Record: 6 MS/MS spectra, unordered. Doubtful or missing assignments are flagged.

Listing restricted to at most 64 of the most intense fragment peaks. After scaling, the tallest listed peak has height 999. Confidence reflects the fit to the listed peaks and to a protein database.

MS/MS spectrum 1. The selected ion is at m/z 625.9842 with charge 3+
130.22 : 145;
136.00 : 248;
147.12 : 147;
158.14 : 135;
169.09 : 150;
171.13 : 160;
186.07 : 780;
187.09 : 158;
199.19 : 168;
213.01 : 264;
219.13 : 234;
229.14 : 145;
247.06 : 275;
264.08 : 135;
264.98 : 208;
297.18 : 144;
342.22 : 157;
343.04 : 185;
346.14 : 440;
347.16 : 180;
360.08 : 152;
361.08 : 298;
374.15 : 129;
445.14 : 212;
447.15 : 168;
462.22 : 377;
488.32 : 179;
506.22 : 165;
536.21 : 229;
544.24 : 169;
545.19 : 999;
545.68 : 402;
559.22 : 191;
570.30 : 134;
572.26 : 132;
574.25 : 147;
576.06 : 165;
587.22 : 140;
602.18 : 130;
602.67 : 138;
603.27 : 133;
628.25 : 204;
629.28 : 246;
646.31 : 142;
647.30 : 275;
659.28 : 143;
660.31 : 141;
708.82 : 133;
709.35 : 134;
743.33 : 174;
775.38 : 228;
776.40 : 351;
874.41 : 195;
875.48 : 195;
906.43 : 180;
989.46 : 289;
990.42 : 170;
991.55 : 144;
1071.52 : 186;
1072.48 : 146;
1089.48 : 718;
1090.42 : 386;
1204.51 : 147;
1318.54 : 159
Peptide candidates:
  NVM(+15.99)VVLDPSEEGKN(+0.98)SLK 0.95
PTMs: oxidation on M3 and deamidation on N14 | Bonds covered: 10 of 16 | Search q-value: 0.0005 | Residues the ladder does not order: N1-M3, P8-E10, G12-K13, S15-L16
Fragment ions: {"y(1)": 147.12, "a(2)": 186.07, "b(3)-18": 343.04, "y(3)": 347.16, "b(3)": 361.08, "y(4)-17": 445.14, "y(4)": 462.22, "y(14)^3+": 506.22, "y(10)^2+": 545.19, "b(5)": 559.22, "y(5)-18": 572.26, "y(11)^2+": 602.67, "y(6)-18": 629.28, "y(6)": 647.30, "y(12)^2+": 659.28, "y(13)^2+": 709.35, "y(7)": 776.40, "y(10)-18": 1071.52, "y(10)-18 isotope": 1072.48, "y(10)": 1089.48, "y(10) isotope": 1090.42, "y(11)": 1204.51}

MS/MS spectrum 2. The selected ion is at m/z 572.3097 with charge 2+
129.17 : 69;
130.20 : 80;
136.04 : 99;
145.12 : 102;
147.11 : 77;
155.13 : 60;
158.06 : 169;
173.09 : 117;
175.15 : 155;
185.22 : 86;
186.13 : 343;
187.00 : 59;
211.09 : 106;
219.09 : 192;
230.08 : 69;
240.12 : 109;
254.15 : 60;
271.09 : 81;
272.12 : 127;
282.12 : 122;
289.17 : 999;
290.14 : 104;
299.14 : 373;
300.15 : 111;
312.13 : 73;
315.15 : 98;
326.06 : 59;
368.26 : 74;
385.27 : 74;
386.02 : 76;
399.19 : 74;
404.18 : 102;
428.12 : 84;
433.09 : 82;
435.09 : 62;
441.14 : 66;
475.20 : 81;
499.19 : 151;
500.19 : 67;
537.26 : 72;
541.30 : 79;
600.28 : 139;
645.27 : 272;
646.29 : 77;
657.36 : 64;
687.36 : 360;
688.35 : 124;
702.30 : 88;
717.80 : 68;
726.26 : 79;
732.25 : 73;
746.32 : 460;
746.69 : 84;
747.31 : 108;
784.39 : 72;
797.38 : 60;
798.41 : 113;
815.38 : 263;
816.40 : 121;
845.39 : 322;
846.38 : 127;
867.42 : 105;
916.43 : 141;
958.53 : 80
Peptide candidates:
  NALVTGIAN(+0.98)NR 0.98
PTMs: deamidation on N9 | Bonds covered: 8 of 10 | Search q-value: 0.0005 | Residues the ladder does not order: N1-A2, G6-I7
Fragment ions: {"a(2) or y(1)-17": 158.06, "y(1)": 175.15, "b(2)": 186.13, "a(3) or y(2)-18": 271.09, "y(2)-17": 272.12, "b(3)-17": 282.12, "y(2)": 289.17, "b(3)": 299.14, "y(3)": 404.18, "y(4)": 475.20, "b(5)": 499.19, "b(5) isotope": 500.19, "y(6)": 645.27, "y(6) isotope": 646.29, "y(7)": 746.32, "y(8)": 845.39, "y(8) isotope": 846.38, "y(9)": 958.53}

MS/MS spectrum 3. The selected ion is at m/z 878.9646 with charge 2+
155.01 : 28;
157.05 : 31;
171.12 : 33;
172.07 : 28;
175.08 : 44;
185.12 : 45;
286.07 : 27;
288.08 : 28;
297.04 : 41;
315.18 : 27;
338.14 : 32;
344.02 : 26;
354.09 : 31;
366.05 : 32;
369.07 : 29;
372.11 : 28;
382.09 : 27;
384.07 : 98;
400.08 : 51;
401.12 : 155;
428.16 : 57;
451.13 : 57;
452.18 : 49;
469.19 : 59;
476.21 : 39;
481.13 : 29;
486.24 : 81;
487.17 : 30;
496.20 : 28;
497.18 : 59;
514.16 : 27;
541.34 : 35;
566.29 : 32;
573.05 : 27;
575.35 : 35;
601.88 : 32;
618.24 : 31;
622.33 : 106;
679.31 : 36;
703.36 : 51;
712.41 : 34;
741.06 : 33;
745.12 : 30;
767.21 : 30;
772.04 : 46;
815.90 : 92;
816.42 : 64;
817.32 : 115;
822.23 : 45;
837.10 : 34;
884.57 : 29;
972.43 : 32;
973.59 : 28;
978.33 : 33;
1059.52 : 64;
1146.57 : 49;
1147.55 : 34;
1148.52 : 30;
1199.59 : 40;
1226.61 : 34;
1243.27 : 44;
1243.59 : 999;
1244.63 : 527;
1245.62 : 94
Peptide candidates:
  NGGN(+0.98)GIPSSGVIQVSTIR 0.90
  N(+0.98)GGNGIPSSGVIQVSTIR 0.05
PTMs: deamidation on N4 | Bonds covered: 12 of 17 | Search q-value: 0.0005 | Residues the ladder does not order: N1-N4, G10-V11, S15-T16
Fragment ions for the leading candidate: {"b(2)-17": 155.01, "y(1)-18": 157.05, "y(1)": 175.08, "y(2)": 288.08, "b(4)": 344.02, "y(3)-17": 372.11, "b(5)-17": 384.07, "b(5)": 401.12, "y(4)": 476.21, "a(6)": 486.24, "b(6)-18": 496.20, "b(6)-17": 497.18, "b(6)": 514.16, "y(5)": 575.35, "y(12)^2+": 622.33, "y(6)": 703.36, "b(9)-18": 767.21, "y(7)": 816.42, "y(9)": 972.43, "y(10)": 1059.52, "y(11)": 1146.57, "y(11) isotope": 1147.55, "y(12)-17": 1226.61, "y(12)": 1243.59, "y(12) isotope": 1244.63}

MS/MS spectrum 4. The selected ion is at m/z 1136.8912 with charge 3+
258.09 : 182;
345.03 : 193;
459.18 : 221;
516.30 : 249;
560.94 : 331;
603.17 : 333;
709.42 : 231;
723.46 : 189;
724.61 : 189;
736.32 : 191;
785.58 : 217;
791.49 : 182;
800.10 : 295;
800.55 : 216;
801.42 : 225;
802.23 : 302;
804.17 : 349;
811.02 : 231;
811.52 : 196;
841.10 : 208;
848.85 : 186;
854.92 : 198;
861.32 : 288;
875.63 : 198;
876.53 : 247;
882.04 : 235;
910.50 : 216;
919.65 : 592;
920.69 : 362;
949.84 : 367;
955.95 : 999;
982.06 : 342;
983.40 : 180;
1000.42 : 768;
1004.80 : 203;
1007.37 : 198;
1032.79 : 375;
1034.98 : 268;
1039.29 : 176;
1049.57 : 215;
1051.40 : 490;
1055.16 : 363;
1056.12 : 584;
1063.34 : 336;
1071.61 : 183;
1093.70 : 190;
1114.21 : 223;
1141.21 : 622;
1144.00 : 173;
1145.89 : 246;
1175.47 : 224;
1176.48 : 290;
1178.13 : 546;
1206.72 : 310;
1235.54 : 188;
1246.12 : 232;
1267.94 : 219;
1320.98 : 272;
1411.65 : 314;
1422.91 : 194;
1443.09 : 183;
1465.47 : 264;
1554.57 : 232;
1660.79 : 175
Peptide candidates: not identified

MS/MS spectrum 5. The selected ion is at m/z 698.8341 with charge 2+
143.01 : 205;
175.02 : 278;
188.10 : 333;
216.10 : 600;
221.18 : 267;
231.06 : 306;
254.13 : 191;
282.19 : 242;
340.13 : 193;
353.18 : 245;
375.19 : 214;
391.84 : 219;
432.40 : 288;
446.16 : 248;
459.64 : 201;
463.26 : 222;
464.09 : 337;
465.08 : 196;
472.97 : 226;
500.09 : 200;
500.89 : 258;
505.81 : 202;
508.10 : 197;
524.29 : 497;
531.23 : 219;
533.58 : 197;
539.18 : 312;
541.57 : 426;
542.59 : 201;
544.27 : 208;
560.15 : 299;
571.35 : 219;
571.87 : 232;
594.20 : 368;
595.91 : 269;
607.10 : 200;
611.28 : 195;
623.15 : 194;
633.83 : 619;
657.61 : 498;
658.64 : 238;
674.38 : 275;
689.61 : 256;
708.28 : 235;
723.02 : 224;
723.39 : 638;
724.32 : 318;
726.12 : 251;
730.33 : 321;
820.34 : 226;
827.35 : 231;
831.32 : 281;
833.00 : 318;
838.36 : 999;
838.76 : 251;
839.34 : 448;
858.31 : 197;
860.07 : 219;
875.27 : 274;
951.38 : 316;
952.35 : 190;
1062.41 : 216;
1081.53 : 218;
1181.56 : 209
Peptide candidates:
  NTTEIN(+0.98)GYQLDK 0.90
PTMs: deamidation on N6 | Bonds covered: 5 of 11 | Residues the ladder does not order: N1-T2, T3-E4, G7-Q9, L10-K12
Fragment ions: {"a(2)": 188.10, "b(2)": 216.10, "y(3)": 375.19, "b(4)": 446.16, "a(5)": 531.23, "b(6)": 674.38, "y(6)": 723.39, "y(6) isotope": 724.32, "y(7)-18": 820.34, "y(7)": 838.36, "y(8)": 951.38, "y(8) isotope": 952.35, "y(10)": 1181.56}

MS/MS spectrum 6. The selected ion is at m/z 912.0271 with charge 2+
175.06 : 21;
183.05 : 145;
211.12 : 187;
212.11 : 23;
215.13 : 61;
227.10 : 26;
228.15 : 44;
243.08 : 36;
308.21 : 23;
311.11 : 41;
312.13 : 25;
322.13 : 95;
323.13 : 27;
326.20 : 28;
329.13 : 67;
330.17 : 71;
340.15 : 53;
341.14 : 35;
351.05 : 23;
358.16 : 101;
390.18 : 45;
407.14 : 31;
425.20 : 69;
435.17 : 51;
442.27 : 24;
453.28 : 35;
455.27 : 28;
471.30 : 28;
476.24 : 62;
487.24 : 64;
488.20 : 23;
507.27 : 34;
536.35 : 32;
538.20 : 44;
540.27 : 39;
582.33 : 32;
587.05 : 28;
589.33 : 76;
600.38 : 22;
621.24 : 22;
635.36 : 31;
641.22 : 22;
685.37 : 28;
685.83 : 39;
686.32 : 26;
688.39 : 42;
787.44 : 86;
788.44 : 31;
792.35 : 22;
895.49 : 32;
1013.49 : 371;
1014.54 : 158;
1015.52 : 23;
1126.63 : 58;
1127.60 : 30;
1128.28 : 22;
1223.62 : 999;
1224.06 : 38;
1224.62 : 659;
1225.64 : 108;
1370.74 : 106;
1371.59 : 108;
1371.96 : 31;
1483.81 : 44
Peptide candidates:
  ELPLFPLPEVVLFPGR 0.99
PTMs: none | Bonds covered: 12 of 15 | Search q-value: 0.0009 | Residues the ladder does not order: E1-L2, P8-E9, P14-G15
Fragment ions: {"y(1)": 175.06, "b(2)": 243.08, "y(3)-18": 311.11, "b(3)-18": 322.13, "y(3)": 329.13, "b(3)": 340.15, "a(4)": 425.20, "b(4)-18": 435.17, "b(4)": 453.28, "y(4)": 476.24, "y(9)^2+": 507.27, "b(5)-18": 582.33, "y(5)": 589.33, "b(5)": 600.38, "y(12)^2+": 685.83, "y(6)": 688.39, "y(7)": 787.44, "y(7) isotope": 788.44, "b(7)-18": 792.35, "y(9)": 1013.49, "y(9) isotope": 1014.54, "y(10)": 1126.63, "y(10) isotope": 1127.60, "y(11)": 1223.62, "y(12)": 1370.74, "y(12) isotope": 1371.59, "y(13)": 1483.81}

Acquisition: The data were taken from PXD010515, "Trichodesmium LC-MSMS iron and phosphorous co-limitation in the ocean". Sample origin: Trichodesmium erythraeum IMS101. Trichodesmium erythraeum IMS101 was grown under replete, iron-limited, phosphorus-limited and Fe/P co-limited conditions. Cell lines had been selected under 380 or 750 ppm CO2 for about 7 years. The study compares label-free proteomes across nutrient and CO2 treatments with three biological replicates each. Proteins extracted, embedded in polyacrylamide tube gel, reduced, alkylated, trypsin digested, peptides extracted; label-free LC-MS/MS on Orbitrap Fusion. Sample details: strain: IMS101. The protease here was trypsin. Spectra from Orbitrap Fusion. Fragment tolerance: 0.5 m/z.